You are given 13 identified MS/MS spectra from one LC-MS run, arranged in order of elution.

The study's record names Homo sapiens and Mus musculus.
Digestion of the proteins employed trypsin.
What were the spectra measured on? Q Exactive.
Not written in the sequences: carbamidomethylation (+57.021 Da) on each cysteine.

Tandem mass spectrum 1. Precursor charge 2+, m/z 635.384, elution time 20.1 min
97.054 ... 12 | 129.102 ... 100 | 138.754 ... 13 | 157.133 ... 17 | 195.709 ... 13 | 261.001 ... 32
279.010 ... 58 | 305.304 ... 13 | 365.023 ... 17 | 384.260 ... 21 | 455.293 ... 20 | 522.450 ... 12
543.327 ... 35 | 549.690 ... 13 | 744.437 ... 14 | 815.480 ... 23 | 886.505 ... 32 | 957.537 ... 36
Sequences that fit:
#1 ALKAAAAAQKQAK	0.90
Matched intensity: 62%
Bond coverage: 5 of 12
Protein's organism: Homo sapiens
Residues whose order the peaks leave open: A1-L2, A7-K13
Annotation:
744.437: y7
815.480: y8
886.505: y9
957.537: y10
543.327: y11(2+)
384.260: b4
455.293: b5
129.102: y1-H2O
157.133: a2

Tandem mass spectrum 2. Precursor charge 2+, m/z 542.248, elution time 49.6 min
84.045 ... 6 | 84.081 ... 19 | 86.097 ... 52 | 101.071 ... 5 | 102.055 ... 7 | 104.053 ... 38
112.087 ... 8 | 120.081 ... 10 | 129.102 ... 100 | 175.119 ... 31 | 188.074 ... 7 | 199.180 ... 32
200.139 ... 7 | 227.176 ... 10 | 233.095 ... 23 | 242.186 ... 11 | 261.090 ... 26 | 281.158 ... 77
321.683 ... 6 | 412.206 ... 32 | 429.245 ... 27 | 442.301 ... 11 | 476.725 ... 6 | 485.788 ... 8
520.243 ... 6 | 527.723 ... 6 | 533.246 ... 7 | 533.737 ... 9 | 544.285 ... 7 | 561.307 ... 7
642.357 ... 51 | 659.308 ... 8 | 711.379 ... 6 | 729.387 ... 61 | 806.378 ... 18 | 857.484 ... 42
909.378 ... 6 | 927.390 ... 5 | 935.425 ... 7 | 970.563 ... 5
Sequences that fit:
#1 MEFDTRER	0.99
Matched intensity: 41%
Bond coverage: 4 of 7
Residues whose order the peaks leave open: F3-D4, T5-E7
Annotation:
175.119: y1
561.307: y4
281.158: y4(2+)
412.206: y6(2+)
476.725: y7(2+)
261.090: b2
909.378: b7
544.285: y4-NH3
659.308: y5-NH3
806.378: y6-NH3
935.425: y7-NH3
233.095: a2
533.246: precursor-H2O(2+)
533.737: precursor-NH3(2+)
84.045: immonium E-H2O
102.055: immonium E
104.053: immonium M
112.087: immonium R-NH3
120.081: immonium F
Probable co-eluting peptide: ILKSPEIQR (2+), giving b2 227.176, b4 442.301, y5 642.357, y6 729.387, y7 857.484, y8 970.563

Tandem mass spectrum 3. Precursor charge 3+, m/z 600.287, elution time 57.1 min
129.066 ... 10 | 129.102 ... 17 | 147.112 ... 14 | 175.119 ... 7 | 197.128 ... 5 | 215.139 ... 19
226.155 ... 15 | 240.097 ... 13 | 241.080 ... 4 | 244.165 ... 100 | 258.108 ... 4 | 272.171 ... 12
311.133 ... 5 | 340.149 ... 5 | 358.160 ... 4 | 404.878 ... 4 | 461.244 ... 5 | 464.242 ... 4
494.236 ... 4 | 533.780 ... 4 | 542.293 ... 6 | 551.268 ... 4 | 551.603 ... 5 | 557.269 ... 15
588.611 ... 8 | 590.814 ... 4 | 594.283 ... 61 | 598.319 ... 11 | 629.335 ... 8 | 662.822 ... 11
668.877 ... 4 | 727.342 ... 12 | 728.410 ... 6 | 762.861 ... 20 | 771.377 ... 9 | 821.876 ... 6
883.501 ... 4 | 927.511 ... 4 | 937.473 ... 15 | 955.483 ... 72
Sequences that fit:
#1 EQAEEERYFRAQSR	0.90
Matched intensity: 33%
Bond coverage: 6 of 13
Protein's organism: Homo sapiens
Residues whose order the peaks leave open: A3-E6, Y8-R10, A11-S13
Annotation:
175.119: y1
461.244: y4
464.242: y7(2+)
542.293: y8(2+)
771.377: y12(2+)
557.269: y13(3+)
258.108: b2
533.780: y8-NH3(2+)
662.822: y10-NH3(2+)
727.342: y11-NH3(2+)
762.861: y12-NH3(2+)
240.097: b2-H2O
241.080: b2-NH3
311.133: b3-H2O
594.283: precursor-H2O(3+)

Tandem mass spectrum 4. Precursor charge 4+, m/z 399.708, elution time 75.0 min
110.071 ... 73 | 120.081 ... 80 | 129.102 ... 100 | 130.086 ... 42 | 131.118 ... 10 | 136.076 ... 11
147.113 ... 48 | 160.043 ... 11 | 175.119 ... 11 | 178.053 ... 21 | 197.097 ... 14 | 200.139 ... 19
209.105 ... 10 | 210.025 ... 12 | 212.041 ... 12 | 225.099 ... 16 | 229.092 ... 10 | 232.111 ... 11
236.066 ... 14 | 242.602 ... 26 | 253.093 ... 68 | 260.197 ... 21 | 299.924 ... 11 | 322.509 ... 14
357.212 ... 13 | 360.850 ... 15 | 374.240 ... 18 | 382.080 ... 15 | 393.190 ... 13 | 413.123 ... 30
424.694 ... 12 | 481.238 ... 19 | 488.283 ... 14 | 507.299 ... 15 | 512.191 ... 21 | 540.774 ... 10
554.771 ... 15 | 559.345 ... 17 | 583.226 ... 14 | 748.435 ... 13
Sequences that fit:
#1 DHCVAHKLFNNLK	0.99
Matched intensity: 71%
Bond coverage: 10 of 12
Residues whose order the peaks leave open: D1-H2, H6-K7
Annotation:
147.113: y1
260.197: y2
374.240: y3
488.283: y4
748.435: y6
507.299: y8(2+)
253.093: b2
413.123: b3
512.191: b4
583.226: b5
424.694: b7(2+)
481.238: b8(2+)
554.771: b9(2+)
129.102: y1-H2O
130.086: y1-NH3
357.212: y3-NH3
225.099: a2
209.105: AH internal
229.092: NN internal
110.071: immonium H
120.081: immonium F

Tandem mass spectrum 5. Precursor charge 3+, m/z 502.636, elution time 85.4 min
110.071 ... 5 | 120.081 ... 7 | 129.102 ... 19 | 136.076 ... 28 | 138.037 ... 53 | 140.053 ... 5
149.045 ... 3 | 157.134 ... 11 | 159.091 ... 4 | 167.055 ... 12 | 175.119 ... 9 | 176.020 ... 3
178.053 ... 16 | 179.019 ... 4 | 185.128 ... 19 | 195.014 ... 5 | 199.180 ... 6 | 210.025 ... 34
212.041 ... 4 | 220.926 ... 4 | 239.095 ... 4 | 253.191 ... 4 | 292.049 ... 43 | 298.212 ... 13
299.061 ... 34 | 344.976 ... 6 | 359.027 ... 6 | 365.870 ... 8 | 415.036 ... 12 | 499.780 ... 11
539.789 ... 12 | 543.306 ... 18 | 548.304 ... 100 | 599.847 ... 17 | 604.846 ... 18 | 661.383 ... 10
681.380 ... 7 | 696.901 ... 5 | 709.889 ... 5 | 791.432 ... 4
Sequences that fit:
#1 LAIIPGGGGTQRLPR	0.90
Matched intensity: 35%
Bond coverage: 6 of 14
Residues whose order the peaks leave open: G6-P14
Annotation:
175.119: y1
499.780: y10(2+)
548.304: y11(2+)
604.846: y12(2+)
661.383: y13(2+)
696.901: y14(2+)
185.128: b2
298.212: b3
539.789: y11-NH3(2+)
157.134: a2

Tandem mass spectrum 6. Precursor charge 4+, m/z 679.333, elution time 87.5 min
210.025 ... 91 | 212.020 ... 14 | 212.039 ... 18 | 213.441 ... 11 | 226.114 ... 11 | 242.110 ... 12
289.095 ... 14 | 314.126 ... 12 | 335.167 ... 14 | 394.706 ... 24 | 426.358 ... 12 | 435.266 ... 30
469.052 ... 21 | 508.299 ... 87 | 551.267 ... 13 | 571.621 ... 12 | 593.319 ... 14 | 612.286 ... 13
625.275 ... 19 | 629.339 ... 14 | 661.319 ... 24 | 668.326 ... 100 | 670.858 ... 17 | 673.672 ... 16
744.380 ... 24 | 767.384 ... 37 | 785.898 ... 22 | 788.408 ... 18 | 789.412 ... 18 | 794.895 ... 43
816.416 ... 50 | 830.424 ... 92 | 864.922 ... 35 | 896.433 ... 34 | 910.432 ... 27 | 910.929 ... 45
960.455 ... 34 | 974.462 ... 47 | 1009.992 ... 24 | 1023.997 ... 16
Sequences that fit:
#1 ALEEGRVREVFGSGTACQVCPVHR	0.90
Matched intensity: 47%
Bond coverage: 7 of 23
Protein's organism: Homo sapiens
Residues whose order the peaks leave open: A1-G14, P21-R24
Annotation:
508.299: y4
668.326: y5
767.384: y6
744.380: b14(2+)
794.895: b15(2+)
830.424: b16(2+)
910.432: b17(2+)
974.462: b18(2+)
1023.997: b19(2+)
785.898: b15-H2O(2+)
289.095: CQ internal
910.929: b17(2+) isotope

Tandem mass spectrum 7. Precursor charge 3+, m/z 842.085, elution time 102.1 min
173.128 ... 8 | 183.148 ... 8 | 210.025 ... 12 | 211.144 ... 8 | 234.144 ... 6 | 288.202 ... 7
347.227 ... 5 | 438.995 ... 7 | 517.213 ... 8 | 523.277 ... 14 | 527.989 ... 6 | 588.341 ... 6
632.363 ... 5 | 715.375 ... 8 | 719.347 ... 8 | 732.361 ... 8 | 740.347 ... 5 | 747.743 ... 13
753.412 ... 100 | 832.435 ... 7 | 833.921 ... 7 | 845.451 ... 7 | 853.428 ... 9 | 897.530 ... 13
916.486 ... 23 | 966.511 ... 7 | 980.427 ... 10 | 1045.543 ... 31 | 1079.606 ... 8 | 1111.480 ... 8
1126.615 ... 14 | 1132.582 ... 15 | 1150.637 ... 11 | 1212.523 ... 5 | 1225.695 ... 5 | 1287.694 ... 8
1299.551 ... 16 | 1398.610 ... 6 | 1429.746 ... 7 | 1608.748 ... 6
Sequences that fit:
#1 KFAQEQIAPLVSTMDENSKMEK	0.90
Matched intensity: 25%
Bond coverage: 8 of 21
Protein's organism: Homo sapiens
Residues whose order the peaks leave open: K1-Q6, P9-L10, D15-K22
Annotation:
980.427: y8
1111.480: y9
1212.523: y10
1299.551: y11
1398.610: y12
1608.748: y14
732.361: b6
845.451: b7
916.486: b8
1126.615: b10
1225.695: b11
719.347: y6-NH3

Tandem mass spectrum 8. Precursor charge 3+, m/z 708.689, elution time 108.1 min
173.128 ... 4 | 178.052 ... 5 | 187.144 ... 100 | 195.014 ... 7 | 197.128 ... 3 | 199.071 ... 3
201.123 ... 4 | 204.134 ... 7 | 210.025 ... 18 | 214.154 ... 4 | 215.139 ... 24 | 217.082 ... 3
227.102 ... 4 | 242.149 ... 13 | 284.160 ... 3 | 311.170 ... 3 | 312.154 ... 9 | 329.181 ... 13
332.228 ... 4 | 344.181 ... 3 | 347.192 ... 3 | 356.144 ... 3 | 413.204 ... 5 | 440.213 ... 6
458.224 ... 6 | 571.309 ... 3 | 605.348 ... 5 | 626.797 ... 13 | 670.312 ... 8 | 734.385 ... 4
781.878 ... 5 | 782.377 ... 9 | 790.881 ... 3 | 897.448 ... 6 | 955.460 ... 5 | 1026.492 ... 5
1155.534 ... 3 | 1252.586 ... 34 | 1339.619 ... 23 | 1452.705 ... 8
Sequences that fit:
#1 TIESIQLSPEEYECLKGK	0.99
Matched intensity: 86%
Bond coverage: 13 of 17
Protein's organism: Homo sapiens
Residues whose order the peaks leave open: T1-I2, S4-I5, C14-L15, G17-K18
Annotation:
204.134: y2
332.228: y3
605.348: y5
734.385: y6
897.448: y7
1026.492: y8
1155.534: y9
1252.586: y10
626.797: y10(2+)
1339.619: y11
670.312: y11(2+)
1452.705: y12
790.881: y13(2+)
955.460: y16(2+)
215.139: b2
344.181: b3
781.878: y13-H2O(2+)
782.377: y13-NH3(2+)
197.128: b2-H2O
413.204: b4-H2O
187.144: a2
173.128: SI-CO internal
199.071: ES-H2O internal
201.123: SI internal
214.154: IQ-CO internal
217.082: ES internal
227.102: PE internal
242.149: IQ internal
311.170: SIQ-H2O internal
329.181: SIQ internal
356.144: PEE internal
458.224: ESIQ internal

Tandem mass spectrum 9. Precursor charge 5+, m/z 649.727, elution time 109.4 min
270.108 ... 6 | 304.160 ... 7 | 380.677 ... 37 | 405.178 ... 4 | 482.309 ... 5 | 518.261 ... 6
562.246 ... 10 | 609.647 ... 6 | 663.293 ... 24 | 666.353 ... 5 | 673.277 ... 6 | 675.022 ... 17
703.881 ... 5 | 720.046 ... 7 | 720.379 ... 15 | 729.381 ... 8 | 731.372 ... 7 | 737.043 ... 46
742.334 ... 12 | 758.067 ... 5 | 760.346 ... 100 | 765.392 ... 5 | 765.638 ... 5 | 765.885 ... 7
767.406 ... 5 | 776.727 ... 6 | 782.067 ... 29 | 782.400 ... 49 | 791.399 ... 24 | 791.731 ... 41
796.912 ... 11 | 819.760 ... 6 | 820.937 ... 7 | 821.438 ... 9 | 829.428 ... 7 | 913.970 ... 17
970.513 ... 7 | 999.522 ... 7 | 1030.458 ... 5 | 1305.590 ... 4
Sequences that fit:
#1 ADFREPNAEVPRPIPHIGPDYIPTEEER	0.90
Matched intensity: 75%
Bond coverage: 12 of 27
Protein's organism: Homo sapiens
Residues whose order the peaks leave open: A1-A8, V10-I14, P15-H16, P19-D20, E27-R28
Annotation:
304.160: y2
562.246: y4
663.293: y5
760.346: y6
380.677: y6(2+)
1305.590: y11
782.067: y20(3+)
1030.458: b9
796.912: b14(2+)
913.970: b16(2+)
609.647: b16(3+)
970.513: b17(2+)
666.353: b18(3+)
737.043: b20(3+)
791.399: b21(3+)
742.334: y6-H2O
270.108: GPD internal
782.400: y20(3+) isotope
791.731: b21(3+) isotope

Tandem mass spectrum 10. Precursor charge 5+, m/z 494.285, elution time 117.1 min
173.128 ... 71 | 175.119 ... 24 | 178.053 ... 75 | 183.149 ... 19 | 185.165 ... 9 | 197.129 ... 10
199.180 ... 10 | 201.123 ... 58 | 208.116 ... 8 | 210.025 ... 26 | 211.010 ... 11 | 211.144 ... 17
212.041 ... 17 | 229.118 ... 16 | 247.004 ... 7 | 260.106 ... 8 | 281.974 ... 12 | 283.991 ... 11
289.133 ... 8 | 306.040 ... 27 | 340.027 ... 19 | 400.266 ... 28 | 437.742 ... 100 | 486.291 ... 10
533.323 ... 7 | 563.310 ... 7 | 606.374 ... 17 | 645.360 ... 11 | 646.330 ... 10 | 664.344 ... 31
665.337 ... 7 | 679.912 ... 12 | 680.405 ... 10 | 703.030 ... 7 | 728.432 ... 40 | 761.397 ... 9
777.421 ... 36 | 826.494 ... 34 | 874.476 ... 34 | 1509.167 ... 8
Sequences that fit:
#1 SLDIVCKPVPFFLRGQPIPKR	0.90
Matched intensity: 33%
Bond coverage: 8 of 20
Protein's organism: Homo sapiens
Residues whose order the peaks leave open: S1-L2, D3-I4, V5-K7, P8-V9, F12-I18, P19-K20
Annotation:
175.119: y1
400.266: y3
606.374: y10(2+)
679.912: y11(2+)
728.432: y12(2+)
826.494: y14(2+)
680.405: y17(3+)
201.123: b2
173.128: a2

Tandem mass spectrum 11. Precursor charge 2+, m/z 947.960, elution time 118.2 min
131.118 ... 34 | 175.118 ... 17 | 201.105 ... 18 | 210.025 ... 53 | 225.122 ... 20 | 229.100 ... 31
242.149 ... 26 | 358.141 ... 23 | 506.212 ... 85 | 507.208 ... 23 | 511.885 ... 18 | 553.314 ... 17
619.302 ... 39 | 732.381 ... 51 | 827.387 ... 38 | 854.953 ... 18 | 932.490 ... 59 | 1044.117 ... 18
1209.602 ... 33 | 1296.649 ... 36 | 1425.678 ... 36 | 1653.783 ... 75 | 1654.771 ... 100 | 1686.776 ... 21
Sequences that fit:
#1 LQPMESNYTVLIGGCGR	0.99
Matched intensity: 66%
Bond coverage: 9 of 16
Protein's organism: Homo sapiens
Residues whose order the peaks leave open: L1-Q2, P3-M4, N7-Y8, T9-V10, G13-G16
Annotation:
175.118: y1
506.212: y5
619.302: y6
732.381: y7
932.490: y9
1209.602: y11
1296.649: y12
1425.678: y13
1653.783: y15
827.387: y15(2+)
242.149: b2
225.122: b2-NH3
201.105: PM-CO internal
229.100: PM internal
358.141: PME internal

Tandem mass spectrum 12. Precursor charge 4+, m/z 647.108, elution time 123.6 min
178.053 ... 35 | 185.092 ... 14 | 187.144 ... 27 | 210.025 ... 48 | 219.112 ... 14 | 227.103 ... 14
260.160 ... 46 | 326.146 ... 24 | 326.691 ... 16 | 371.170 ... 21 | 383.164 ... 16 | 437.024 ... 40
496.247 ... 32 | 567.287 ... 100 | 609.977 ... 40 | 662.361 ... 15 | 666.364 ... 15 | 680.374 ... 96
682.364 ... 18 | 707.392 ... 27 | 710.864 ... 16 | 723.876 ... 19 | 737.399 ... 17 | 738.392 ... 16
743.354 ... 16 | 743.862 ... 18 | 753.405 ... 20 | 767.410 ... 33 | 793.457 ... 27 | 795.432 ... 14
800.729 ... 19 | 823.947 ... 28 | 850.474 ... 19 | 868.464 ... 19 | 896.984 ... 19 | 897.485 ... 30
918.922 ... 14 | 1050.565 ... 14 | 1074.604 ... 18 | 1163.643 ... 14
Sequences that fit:
#1 STHGLAILGPENPKIAKDPSWIIQ	0.90
Matched intensity: 50%
Bond coverage: 9 of 23
Protein's organism: Homo sapiens
Residues whose order the peaks leave open: S1-H3, P10-W21, I23-Q24
Annotation:
260.160: y2
868.464: y15(2+)
896.984: y16(2+)
326.146: b3
383.164: b4
496.247: b5
567.287: b6
680.374: b7
793.457: b8
850.474: b9
738.392: b21(3+)
1163.643: b22(2+)
662.361: b7-H2O
185.092: PS internal
227.103: PE internal
371.170: PSW internal
897.485: y16(2+) isotope

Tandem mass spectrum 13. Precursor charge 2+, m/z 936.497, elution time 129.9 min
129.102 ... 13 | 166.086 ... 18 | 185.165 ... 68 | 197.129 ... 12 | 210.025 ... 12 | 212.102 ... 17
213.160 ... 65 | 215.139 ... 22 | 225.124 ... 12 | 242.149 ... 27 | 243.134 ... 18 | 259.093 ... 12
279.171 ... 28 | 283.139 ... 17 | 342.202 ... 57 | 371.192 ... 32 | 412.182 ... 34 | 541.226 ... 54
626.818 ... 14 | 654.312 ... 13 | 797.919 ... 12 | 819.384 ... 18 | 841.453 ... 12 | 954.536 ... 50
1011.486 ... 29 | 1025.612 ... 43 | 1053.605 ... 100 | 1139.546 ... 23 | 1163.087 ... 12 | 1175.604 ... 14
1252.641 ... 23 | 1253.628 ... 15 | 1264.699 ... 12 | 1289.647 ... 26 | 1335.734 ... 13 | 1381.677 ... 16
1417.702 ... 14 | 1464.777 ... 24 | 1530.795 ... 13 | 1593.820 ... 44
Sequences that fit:
#1 LVELQNTRVPNAEEIF	0.99
Matched intensity: 83%
Bond coverage: 12 of 15
Protein's organism: Homo sapiens
Residues whose order the peaks leave open: L1-V2, T7-R8, P10-N11
Annotation:
166.086: y1
279.171: y2
819.384: y7
1175.604: y10
1289.647: y11
1417.702: y12
1530.795: y13
213.160: b2
342.202: b3
954.536: b8
1053.605: b9
1264.699: b11
1335.734: b12
1464.777: b13
1593.820: b14
185.165: a2
1025.612: a9
197.129: VP internal
212.102: PN internal
215.139: EL-CO internal
225.124: EL-H2O internal
242.149: LQ internal
243.134: EL internal
259.093: EE internal
283.139: PNA internal
371.192: ELQ internal
412.182: PNAE internal
541.226: PNAEE internal
654.312: PNAEEI internal